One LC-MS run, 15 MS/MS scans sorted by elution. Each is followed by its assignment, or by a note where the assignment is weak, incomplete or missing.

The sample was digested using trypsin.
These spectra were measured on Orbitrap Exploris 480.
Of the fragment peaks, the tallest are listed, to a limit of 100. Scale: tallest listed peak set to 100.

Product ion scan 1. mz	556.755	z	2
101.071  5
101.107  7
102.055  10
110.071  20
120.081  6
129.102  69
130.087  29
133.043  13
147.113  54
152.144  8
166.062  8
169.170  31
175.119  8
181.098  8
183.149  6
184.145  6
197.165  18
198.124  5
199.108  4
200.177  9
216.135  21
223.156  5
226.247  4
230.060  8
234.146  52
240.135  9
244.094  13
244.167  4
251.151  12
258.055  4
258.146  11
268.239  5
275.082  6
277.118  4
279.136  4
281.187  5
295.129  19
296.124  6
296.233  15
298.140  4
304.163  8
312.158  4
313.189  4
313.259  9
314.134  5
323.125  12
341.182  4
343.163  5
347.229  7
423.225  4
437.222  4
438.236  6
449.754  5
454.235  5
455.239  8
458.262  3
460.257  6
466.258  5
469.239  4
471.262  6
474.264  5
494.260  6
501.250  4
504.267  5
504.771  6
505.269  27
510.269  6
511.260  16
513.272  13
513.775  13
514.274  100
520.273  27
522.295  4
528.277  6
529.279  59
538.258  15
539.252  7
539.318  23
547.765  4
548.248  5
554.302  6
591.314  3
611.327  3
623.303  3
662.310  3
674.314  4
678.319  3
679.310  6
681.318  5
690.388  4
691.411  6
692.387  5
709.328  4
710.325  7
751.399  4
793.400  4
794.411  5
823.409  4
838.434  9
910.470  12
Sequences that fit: {"C[Carbamidomethyl]NSKEAFEK": "90%"}
Theoretical neutral mass: 1111.4968 Da | Neutral mass: 1111.495 Da | Order taken from the database: C1-N2, F7-E8
Ions assigned: Imm-K = 101.11; Imm-E = 102.06; Imm-F = 120.08; y1-18 = 129.10; y1-17 = 130.09; a1 = 133.04; y1 = 147.11; b2-17 = 258.06; y2-18 = 258.15; b2 = 275.08; y5(2+) = 312.16; y3 = 423.23; y4 = 494.26; p-17(2+) = 548.25; y5 = 623.30; y6 = 751.40; y7 = 838.43

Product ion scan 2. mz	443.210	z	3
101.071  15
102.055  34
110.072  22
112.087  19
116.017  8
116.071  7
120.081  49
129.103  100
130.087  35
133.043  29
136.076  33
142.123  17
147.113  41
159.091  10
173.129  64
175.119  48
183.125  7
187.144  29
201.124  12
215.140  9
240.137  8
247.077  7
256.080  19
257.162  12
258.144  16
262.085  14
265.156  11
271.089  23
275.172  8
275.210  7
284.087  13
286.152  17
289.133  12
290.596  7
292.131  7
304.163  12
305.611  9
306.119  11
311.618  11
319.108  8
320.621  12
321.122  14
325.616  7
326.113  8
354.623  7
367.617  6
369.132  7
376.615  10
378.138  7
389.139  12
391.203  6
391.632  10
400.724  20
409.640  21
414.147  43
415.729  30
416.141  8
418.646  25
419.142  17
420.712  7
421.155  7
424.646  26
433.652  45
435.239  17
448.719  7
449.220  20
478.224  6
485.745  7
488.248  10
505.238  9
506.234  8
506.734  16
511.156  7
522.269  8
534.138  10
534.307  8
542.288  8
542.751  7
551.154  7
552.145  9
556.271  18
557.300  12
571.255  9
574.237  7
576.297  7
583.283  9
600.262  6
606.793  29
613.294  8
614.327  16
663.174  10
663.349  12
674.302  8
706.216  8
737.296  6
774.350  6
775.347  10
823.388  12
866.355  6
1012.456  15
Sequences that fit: {"KDGGFC[Carbamidomethyl]EVC[Carbamidomethyl]KK": "90%"}
Theoretical neutral mass: 1326.6060 Da | Protein: Prosaposin (PSAP, P07602) | Neutral mass: 1326.608 Da | Order taken from the database: G3-F5
Ions assigned: Imm-E = 102.06; Imm-F = 120.08; y1-18 = 129.10; y1-17 = 130.09; Imm-C(cam) = 133.04; y1 = 147.11; y2 = 275.21; y3 = 435.24; b5 = 505.24; y4 = 534.31; y9(2+) = 542.75; y10(2+) = 600.26; y5 = 663.35; y6 = 823.39

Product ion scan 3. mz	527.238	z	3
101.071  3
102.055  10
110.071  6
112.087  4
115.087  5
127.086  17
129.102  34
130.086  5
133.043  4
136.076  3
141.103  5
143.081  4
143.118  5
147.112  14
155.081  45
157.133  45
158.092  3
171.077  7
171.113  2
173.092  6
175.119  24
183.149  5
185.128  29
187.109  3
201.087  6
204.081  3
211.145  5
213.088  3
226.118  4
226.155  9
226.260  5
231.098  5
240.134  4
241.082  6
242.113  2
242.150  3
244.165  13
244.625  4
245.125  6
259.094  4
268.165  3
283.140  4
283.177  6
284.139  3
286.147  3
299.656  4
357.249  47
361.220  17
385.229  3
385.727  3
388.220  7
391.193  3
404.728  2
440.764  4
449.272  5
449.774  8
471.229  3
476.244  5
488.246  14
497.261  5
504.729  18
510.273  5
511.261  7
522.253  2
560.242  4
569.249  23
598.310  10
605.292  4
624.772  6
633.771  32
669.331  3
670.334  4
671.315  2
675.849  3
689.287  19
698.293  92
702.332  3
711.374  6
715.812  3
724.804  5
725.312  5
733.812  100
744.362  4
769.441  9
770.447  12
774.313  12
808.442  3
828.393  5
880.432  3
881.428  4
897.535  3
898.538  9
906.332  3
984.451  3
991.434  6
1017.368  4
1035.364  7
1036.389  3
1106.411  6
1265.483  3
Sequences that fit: {"LAEEESC[Carbamidomethyl]REDVSR": "99%"}
Theoretical neutral mass: 1578.6944 Da | Neutral mass: 1578.692 Da | Order taken from the database: S6-R8, V11-S12
Ions assigned: Imm-E = 102.06; Imm-R-17 = 112.09; Imm-C(cam) = 133.04; a2 = 157.13; y1-17 = 158.09; internal AE-28 = 173.09; y1 = 175.12; b2 = 185.13; internal VS = 187.11; internal AE = 201.09; internal EE-28 = 231.10; internal EE-18 = 241.08; y2-17 = 245.13; internal EE = 259.09; y3 = 361.22; y4 = 476.24; y8(2+) = 504.73; y9-18(2+) = 560.24; y9(2+) = 569.25; y5 = 605.29; y10-18(2+) = 624.77; y10(2+) = 633.77; y11-18(2+) = 689.29; y11(2+) = 698.29; y12-18(2+) = 724.80; y12-18(2+)+i = 725.31; y12(2+) = 733.81; y6-17 = 744.36; y8-17 = 991.43

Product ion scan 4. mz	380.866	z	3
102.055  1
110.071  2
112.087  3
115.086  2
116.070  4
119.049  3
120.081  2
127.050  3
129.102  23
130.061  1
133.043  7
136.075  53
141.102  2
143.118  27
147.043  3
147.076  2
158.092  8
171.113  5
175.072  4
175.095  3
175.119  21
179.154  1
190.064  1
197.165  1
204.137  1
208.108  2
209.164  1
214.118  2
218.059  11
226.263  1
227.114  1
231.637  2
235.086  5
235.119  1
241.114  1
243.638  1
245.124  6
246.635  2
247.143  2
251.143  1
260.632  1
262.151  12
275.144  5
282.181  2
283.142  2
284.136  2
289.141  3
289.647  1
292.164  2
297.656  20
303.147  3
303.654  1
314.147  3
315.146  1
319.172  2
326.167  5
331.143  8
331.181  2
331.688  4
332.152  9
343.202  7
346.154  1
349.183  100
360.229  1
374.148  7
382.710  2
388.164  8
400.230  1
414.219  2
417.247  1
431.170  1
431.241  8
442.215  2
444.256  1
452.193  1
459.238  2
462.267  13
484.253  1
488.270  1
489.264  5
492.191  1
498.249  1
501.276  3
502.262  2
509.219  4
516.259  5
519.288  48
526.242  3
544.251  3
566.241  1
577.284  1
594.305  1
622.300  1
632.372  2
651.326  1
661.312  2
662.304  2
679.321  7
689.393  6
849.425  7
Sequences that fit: {"YKC[Carbamidomethyl]GLGISSR": "99%"}
Theoretical neutral mass: 1139.5757 Da | Neutral mass: 1139.576 Da | Order taken from the database: none
Ions assigned: Imm-R-17 = 112.09; Imm-C(cam) = 133.04; Imm-Y = 136.08; internal GL-28 = 143.12; internal SS-28 = 147.08; y1-17 = 158.09; internal GL = 171.11; internal SS = 175.07; y3(2+) = 175.10; y1 = 175.12; internal C[Carbamidomethyl]G-28 = 190.06; internal C[Carbamidomethyl]G = 218.06; y4(2+) = 231.64; y2-17 = 245.12; y5-18(2+) = 251.14; y2 = 262.15; b2 = 292.16; internal C[Carbamidomethyl]GL = 331.14; y3-17 = 332.15; internal KC[Carbamidomethyl]G = 346.15; y3 = 349.18; internal C[Carbamidomethyl]GLG = 388.16; y4-18 = 444.26; b3 = 452.19; internal KC[Carbamidomethyl]GL = 459.24; y4 = 462.27; y9(2+) = 489.26; b4-17 = 492.19; y5-18 = 501.28; y5-17 = 502.26; b4 = 509.22; y5 = 519.29; a5 = 594.31; b5 = 622.30; y6 = 632.37; a6 = 651.33; b6-18 = 661.31; b6 = 679.32; y7 = 689.39; y8 = 849.43

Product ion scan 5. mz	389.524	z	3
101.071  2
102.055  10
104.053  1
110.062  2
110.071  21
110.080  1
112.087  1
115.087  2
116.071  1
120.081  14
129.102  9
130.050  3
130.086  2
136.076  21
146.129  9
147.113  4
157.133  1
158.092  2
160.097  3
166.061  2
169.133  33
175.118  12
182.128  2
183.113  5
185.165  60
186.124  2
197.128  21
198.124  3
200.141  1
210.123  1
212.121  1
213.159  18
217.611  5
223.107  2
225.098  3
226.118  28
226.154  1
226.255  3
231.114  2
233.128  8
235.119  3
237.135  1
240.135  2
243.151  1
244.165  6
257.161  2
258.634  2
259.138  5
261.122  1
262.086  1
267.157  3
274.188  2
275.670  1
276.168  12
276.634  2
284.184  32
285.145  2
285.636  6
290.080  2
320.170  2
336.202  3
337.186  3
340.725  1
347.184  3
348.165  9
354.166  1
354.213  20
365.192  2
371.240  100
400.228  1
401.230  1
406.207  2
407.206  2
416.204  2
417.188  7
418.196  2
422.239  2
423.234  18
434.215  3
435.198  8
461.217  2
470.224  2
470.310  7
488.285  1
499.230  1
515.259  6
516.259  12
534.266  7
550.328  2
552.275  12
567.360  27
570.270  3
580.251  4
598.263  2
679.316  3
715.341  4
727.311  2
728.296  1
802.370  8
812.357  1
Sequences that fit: {"QVHSYEFTR": "99%"}
Theoretical neutral mass: 1165.5516 Da | Neutral mass: 1165.550 Da | Order taken from the database: Q1-V2
Ions assigned: a1 = 101.07; Imm-E = 102.06; Imm-H = 110.07; Imm-R-17 = 112.09; Imm-F = 120.08; Imm-Y = 136.08; y1-17 = 158.09; y1 = 175.12; a2 = 200.14; b2-18 = 210.12; y3(2+) = 212.12; b4-18(2+) = 217.61; y2-17 = 259.14; y2 = 276.17; b3-18 = 347.18; b3-17 = 348.17; b3 = 365.19; y3-17 = 406.21; y3 = 423.23; b4-18 = 434.22; b4-17 = 435.20; y7-18(2+) = 461.22; y7(2+) = 470.22; y4-18 = 534.27; y4 = 552.28; b5-17 = 598.26; y5 = 715.34; b6-17 = 727.31; y6 = 802.37

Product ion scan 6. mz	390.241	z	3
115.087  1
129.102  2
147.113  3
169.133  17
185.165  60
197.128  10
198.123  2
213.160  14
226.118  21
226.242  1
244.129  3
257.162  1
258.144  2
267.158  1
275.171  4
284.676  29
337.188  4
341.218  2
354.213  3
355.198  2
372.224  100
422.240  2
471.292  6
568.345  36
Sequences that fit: {"QVIINLVNQK": "70%", "none of these": "30%"}
Neutral mass: 1167.701 Da
Ions assigned: y1-18 = 129.10; y1 = 147.11; y2-18 = 257.16; y2-17 = 258.14; y2 = 275.17; b3 = 341.22; y8(2+) = 471.29; b5 = 568.35

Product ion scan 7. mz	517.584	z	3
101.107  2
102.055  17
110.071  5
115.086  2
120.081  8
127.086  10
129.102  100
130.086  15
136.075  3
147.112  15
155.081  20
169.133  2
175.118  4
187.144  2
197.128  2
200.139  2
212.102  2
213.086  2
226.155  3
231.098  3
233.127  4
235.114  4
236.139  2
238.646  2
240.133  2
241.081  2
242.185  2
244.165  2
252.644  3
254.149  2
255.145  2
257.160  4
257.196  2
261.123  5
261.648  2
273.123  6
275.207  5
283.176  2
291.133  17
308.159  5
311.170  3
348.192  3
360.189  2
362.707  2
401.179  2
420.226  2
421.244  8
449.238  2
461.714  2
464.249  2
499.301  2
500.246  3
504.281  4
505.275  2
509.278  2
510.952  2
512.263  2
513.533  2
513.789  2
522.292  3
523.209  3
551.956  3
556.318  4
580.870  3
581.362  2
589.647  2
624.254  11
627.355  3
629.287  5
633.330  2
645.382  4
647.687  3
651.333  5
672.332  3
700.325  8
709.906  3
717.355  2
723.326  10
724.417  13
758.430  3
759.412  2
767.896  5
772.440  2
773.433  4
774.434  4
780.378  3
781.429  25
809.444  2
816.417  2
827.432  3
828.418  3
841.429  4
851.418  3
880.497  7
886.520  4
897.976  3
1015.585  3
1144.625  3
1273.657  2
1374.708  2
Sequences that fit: {"REDDIAKVTC[Carbamidomethyl]GMR": "90%"}
Theoretical neutral mass: 1549.7341 Da | Neutral mass: 1549.730 Da | Order taken from the database: R1-D3, D4-I5, C10-M12
Ions assigned: Imm-K = 101.11; Imm-E = 102.06; y1 = 175.12; b3 = 401.18; b8(2+) = 464.25; y4 = 523.21; y5 = 624.25; b5 = 629.29; a6 = 672.33; b6 = 700.33; y6 = 723.33; b7 = 828.42; y7 = 851.42

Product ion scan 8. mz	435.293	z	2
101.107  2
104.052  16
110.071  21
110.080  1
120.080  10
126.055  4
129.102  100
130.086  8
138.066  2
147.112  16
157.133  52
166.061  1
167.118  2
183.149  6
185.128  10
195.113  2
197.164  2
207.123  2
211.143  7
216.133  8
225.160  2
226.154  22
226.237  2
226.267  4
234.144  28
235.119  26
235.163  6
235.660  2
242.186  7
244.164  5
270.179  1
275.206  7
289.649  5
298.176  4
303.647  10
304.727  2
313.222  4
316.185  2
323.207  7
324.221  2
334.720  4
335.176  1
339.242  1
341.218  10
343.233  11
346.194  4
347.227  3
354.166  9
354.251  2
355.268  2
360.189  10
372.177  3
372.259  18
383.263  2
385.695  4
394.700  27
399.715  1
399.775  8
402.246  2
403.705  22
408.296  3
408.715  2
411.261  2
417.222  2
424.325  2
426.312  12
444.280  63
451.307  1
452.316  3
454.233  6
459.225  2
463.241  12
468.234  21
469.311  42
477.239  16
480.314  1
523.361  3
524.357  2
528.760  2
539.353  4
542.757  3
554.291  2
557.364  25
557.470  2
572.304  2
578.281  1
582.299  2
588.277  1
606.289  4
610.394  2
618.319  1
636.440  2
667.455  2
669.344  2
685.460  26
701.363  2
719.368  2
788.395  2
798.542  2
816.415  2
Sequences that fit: {"ALKIPISK": "98%"}
Theoretical neutral mass: 868.5746 Da | Neutral mass: 868.571 Da | Order taken from the database: none
Ions assigned: Imm-K = 101.11; y1-18 = 129.10; y1-17 = 130.09; y1 = 147.11; a2 = 157.13; b2-18 = 167.12; b2 = 185.13; y2-18 = 216.13; y2 = 234.14; y5-18(2+) = 270.18; internal PIS = 298.18; b3 = 313.22; y6-17(2+) = 334.72; y6(2+) = 343.23; y3 = 347.23; internal LKI = 355.27; y7(2+) = 399.78; b4-18 = 408.30; internal IPIS = 411.26; y4 = 444.28; b5 = 523.36; y5-18 = 539.35; y5 = 557.36; b6 = 636.44; y6 = 685.46; y7 = 798.54

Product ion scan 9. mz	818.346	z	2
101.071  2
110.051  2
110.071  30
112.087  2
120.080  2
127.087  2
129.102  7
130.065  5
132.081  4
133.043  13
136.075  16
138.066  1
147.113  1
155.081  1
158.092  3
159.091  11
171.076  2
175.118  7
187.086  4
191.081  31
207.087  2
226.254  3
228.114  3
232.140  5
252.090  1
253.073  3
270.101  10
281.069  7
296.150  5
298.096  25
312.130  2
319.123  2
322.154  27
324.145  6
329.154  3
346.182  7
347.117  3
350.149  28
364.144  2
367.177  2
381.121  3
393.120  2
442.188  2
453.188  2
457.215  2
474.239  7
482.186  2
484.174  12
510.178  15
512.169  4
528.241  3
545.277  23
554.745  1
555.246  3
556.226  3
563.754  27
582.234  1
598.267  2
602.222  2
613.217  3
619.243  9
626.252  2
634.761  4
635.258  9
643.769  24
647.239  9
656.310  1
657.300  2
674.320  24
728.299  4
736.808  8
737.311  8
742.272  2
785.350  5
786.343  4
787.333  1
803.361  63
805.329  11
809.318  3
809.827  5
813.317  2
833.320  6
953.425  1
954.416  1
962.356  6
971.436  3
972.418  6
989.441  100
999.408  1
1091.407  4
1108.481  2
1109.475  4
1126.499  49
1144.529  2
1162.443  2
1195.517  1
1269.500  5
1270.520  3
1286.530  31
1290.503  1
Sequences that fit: {"YWC[Carbamidomethyl]HWEEAQNGR": "90%"}
Theoretical neutral mass: 1634.6685 Da | Neutral mass: 1634.677 Da | Order taken from the database: none
Ions assigned: Imm-Q = 101.07; Imm-H = 110.07; Imm-R-17 = 112.09; Imm-C(cam) = 133.04; Imm-Y = 136.08; y1-17 = 158.09; Imm-W = 159.09; y1 = 175.12; y2 = 232.14; internal C[Carbamidomethyl]H-28 = 270.10; internal HW-28 = 296.15; internal C[Carbamidomethyl]H = 298.10; internal WC[Carbamidomethyl]-28 = 319.12; a2 = 322.15; internal HW = 324.15; y3-17 = 329.15; y3 = 346.18; internal WC[Carbamidomethyl] = 347.12; b2 = 350.15; internal HWE = 453.19; y4-17 = 457.22; y4 = 474.24; a3 = 482.19; internal WC[Carbamidomethyl]H = 484.17; b3 = 510.18; y5 = 545.28; y9-18(2+) = 554.75; y9-17(2+) = 555.25; y9(2+) = 563.75; internal C[Carbamidomethyl]HWE = 613.22; a4 = 619.24; y10-18(2+) = 634.76; y10-17(2+) = 635.26; y10(2+) = 643.77; b4 = 647.24; y6-18 = 656.31; y6 = 674.32; y11-17(2+) = 728.30; y11(2+) = 736.81; y11(2+)+i = 737.31; y7-18 = 785.35; y7-17 = 786.34; y7 = 803.36; p-17(2+) = 809.83; b5 = 833.32; b6 = 962.36; y8-18 = 971.44; y8-17 = 972.42; y8 = 989.44; b7 = 1091.41; y9-18 = 1108.48; y9-17 = 1109.48; y9 = 1126.50; b8 = 1162.44; y10-17 = 1269.50; y10 = 1286.53; b9 = 1290.50

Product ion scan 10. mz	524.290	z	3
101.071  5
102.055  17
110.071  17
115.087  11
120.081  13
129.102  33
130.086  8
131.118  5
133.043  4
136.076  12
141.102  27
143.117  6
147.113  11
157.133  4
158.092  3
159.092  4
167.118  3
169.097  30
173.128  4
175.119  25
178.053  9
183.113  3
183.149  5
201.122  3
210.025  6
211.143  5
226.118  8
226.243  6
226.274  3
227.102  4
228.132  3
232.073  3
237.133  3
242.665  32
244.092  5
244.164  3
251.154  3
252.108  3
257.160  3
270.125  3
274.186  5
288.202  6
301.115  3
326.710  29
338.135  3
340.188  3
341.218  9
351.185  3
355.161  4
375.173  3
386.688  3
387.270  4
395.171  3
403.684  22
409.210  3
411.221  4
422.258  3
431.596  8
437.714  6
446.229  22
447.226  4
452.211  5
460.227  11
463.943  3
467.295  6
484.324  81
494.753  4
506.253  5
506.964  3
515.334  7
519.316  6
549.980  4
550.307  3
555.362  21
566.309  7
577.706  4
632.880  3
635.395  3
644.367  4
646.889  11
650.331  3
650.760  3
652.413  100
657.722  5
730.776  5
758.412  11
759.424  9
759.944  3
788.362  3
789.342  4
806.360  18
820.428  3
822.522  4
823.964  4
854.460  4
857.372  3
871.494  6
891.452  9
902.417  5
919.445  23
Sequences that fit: none found
Neutral mass: 1569.848 Da

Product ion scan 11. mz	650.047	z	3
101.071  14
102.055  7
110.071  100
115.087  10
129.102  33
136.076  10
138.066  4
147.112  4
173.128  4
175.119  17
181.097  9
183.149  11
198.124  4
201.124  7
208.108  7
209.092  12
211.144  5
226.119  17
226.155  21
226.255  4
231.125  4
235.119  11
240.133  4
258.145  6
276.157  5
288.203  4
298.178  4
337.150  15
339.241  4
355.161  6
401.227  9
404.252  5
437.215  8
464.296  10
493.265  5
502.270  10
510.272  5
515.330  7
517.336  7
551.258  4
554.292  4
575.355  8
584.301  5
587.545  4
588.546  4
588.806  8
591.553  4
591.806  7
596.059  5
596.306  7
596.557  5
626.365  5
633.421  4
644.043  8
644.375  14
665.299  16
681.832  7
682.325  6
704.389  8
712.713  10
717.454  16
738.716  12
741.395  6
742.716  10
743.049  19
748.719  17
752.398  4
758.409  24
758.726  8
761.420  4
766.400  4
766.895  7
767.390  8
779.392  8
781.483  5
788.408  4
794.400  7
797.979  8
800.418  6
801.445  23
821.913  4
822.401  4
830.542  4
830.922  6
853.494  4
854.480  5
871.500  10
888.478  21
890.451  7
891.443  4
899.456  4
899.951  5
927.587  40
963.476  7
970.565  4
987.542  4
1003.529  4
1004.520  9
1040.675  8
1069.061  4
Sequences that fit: {"QPQSQNPKLPLSILKEK": "99%"}
Theoretical neutral mass: 1947.1153 Da | Neutral mass: 1947.119 Da | Order taken from the database: Q1-P2, S4-N6, P7-K8, S12-I13
Ions assigned: a1 = 101.07; Imm-E = 102.06; y1-18 = 129.10; y1 = 147.11; a2 = 198.12; b2-18 = 208.11; b2-17 = 209.09; b2 = 226.12; y2-18 = 258.15; y2 = 276.16; internal PLS = 298.18; b3-17 = 337.15; internal PKL = 339.24; y3 = 404.25; y8(2+) = 464.30; b9-18(2+) = 502.27; y4 = 517.34; b5-18 = 551.26; y11(2+) = 633.42; p-18(3+) = 644.04; p-17(3+) = 644.38; b6-18 = 665.30; y6 = 717.45; y14(2+) = 797.98; y7 = 830.54; y15-17(2+) = 853.49; b8-18 = 890.45; b8-17 = 891.44; y8 = 927.59; b9-18 = 1003.53; b9-17 = 1004.52; y9 = 1040.68

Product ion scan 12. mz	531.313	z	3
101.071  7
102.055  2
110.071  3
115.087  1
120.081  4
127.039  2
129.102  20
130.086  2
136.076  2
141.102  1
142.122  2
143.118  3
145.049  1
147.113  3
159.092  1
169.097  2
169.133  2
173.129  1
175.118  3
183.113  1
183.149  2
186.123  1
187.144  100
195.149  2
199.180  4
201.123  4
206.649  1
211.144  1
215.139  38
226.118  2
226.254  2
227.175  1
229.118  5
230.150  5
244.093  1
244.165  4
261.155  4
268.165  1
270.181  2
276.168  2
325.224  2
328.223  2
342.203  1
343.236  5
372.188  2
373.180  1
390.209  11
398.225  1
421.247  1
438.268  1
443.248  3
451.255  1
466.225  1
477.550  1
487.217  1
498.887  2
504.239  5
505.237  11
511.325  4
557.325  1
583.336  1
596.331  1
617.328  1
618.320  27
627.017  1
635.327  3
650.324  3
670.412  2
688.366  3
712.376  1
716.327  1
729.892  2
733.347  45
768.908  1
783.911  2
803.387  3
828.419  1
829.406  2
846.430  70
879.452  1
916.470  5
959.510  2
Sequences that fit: {"GKLFHEPLLVDVPK": "90%"}
Theoretical neutral mass: 1590.9134 Da | Neutral mass: 1590.917 Da | Order taken from the database: G1-K2, L3-H5, P7-L8, V10-D11
Ions assigned: Imm-E = 102.06; Imm-H = 110.07; Imm-F = 120.08; y1-18 = 129.10; y1-17 = 130.09; b3-18(2+) = 141.10; y1 = 147.11; b2-17 = 169.10; b2 = 186.12; y2 = 244.17; y3-18 = 325.22; y3 = 343.24; y5 = 557.33; b5 = 583.34; y6 = 670.41; b6 = 712.38
Likely co-fragmented peptide: TLLDIDNTR/2 at m/z 530.79, with y1 = 175.12; b2 = 215.14; y2 = 276.17; b3 = 328.22; y3 = 390.21; b4 = 443.25; y4 = 505.24; y5 = 618.32; y6 = 733.35; y7 = 846.43; y8 = 959.51

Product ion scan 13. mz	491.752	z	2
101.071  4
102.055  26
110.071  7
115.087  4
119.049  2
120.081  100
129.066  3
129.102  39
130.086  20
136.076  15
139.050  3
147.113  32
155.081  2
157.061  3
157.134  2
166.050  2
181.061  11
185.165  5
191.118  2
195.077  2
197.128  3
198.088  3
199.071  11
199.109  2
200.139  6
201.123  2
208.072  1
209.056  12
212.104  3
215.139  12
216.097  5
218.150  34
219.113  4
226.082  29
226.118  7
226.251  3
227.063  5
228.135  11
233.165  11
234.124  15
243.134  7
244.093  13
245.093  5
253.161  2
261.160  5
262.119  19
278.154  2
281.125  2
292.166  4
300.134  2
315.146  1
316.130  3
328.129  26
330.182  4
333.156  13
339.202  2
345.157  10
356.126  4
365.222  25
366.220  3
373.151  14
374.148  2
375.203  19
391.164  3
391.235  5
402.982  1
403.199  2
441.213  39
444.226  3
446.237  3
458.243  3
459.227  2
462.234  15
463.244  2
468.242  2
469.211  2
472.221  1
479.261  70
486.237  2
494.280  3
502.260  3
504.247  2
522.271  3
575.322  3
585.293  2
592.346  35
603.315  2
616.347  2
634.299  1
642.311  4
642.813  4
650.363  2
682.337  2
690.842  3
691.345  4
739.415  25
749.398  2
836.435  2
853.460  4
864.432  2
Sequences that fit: {"ENFINFAK": "99%"}
Theoretical neutral mass: 981.4920 Da | Neutral mass: 981.489 Da | Order taken from the database: none
Ions assigned: a1 = 102.06; Imm-F = 120.08; y1-18 = 129.10; y1-17 = 130.09; y1 = 147.11; internal FA-28 = 191.12; y2-18 = 200.14; y2-17 = 201.12; a2 = 216.10; y2 = 218.15; internal FA = 219.11; b2-18 = 226.08; b2-17 = 227.06; internal IN = 228.14; internal FI-28 = 233.17; internal NF-28 = 234.12; b2 = 244.09; internal FI = 261.16; internal NF = 262.12; internal NFA = 333.16; y3 = 365.22; b3-18 = 373.15; internal NFI = 375.20; b3 = 391.16; internal INFA = 446.24; y4-17 = 462.23; y4 = 479.26; b4-18 = 486.24; b4 = 504.25; internal FINF = 522.27; y5-17 = 575.32; y5 = 592.35; y6 = 739.42; y7-17 = 836.44; y7 = 853.46

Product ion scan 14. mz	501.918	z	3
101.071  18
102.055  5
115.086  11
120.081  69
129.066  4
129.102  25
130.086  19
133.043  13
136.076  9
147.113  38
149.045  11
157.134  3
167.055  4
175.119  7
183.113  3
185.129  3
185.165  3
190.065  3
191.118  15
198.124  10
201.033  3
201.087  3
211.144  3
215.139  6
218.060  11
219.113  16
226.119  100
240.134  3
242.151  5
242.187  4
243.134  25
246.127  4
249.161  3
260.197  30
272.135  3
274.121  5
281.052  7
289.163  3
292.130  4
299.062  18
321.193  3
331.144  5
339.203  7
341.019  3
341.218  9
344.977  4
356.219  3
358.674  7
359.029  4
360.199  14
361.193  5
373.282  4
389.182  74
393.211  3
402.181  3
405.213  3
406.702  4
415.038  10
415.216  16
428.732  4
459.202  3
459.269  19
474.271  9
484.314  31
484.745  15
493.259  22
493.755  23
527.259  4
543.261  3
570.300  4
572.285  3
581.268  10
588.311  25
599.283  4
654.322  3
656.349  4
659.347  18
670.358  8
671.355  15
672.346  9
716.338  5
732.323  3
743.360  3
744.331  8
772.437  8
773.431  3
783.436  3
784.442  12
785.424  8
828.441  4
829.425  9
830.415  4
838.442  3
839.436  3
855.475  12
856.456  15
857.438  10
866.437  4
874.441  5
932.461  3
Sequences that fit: {"GC[Carbamidomethyl]LQLC[Carbamidomethyl]LAEVANR": "90%"}
Theoretical neutral mass: 1502.7334 Da | Neutral mass: 1502.732 Da | Order taken from the database: G1-C2
Ions assigned: Imm-Q = 101.07; Imm-E = 102.06; Imm-C(cam) = 133.04; y1 = 175.12; a2 = 190.07; b2 = 218.06; y2-17 = 272.14; y2 = 289.16; b3 = 331.14; y3 = 360.20; b4 = 459.20; y4 = 459.27; y5-18 = 570.30; b5 = 572.29; y5 = 588.31; y6 = 659.35; b6 = 732.32; y7 = 772.44; y8 = 932.46

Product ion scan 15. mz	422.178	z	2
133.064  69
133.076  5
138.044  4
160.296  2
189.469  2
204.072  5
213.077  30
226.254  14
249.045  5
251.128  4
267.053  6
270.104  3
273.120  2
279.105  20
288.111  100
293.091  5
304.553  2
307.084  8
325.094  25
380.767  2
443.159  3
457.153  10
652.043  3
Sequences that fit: unknown
Neutral mass: 842.341 Da